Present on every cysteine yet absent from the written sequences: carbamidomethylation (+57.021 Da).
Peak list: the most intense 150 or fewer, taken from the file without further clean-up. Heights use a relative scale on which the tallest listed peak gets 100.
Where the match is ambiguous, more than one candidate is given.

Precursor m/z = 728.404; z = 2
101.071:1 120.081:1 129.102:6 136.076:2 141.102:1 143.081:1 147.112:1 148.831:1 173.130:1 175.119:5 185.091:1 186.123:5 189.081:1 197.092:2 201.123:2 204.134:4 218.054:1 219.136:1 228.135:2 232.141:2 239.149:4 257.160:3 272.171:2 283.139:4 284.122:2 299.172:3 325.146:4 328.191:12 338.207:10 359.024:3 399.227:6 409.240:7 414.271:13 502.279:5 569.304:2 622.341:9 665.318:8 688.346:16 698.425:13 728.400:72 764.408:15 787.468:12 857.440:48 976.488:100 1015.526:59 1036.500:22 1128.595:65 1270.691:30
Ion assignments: y1 +K = 147.112, y2 +G = 204.134, y4 +PL = 414.271, y6 +CN = 688.346, y9 +DVI = 1015.526, y10 +I = 1128.595, y12 +AA = 1270.691, b2 +GK = 186.123, b3 +A = 257.160, b7(2+) = 328.191, y1-H2O = 129.102, b3-H2O = 239.149, precursor(2+) = 728.400, int AA = 143.081
Possible sequences:
  GKAAIDVICNPLGK (99%)
Formula: C63H110N18O19S
Matched intensity: 49%
Bonds covered: 9 of 13
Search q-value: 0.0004
Stretches of unproven order: G1-K2, D6-V7, C9-N10, P11-L12

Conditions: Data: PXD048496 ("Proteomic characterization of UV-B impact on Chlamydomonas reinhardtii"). The sample was obtained from Chlamydomonas reinhardtii. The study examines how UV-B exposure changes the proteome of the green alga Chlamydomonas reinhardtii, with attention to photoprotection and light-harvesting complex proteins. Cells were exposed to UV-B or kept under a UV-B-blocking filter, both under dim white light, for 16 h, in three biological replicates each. Conditions of this sample: material: cells, membrane-enriched pellet; treatment: control (UV-B blocked); time: 16 h; medium: High Salt Medium. Protein cleavage by trypsin. Spectrometer: Q Exactive HF.